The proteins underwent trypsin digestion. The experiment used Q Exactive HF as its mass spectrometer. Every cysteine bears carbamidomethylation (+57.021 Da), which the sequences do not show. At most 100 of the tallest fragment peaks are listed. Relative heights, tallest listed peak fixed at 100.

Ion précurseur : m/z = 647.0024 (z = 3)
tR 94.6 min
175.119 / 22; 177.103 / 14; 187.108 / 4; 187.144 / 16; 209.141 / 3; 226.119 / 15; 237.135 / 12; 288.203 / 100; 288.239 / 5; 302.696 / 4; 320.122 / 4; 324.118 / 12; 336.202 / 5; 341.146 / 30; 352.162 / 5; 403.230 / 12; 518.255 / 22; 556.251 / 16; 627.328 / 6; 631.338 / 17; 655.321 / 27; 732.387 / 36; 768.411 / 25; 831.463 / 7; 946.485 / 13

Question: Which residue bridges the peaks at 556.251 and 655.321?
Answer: It works out to 99.070, which fits valine (V) (residue mass 99.068).

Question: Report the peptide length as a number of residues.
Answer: 17 residues in total.

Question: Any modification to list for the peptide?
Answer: Nope.

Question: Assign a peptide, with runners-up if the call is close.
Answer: GFDVHVLPQDVTIDDIR
Confidence: 99%

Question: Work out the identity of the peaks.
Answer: 175.12 -> y1 | 177.10 -> a2 | 209.14 -> internal-VH-CO | 226.12 -> internal-PQ | 237.14 -> internal-VH | 288.20 -> y2 | 320.12 -> b3 | 336.20 -> internal-VHV | 341.15 -> internal-PQD | 352.16 -> internal-DVH | 403.23 -> y3 | 518.26 -> y4 | 556.25 -> b5 | 627.33 -> a6 | 631.34 -> y5 | 655.32 -> b6 | 732.39 -> y6 | 768.41 -> b7 | 831.46 -> y7 | 946.49 -> y8

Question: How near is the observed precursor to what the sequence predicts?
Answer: By calculation the m/z is 647.0022, which means an error of +0.4 ppm.

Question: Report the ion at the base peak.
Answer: The peak at m/z 288.203 comes from y2, that is, the last 2 residues (IR), charge 1+.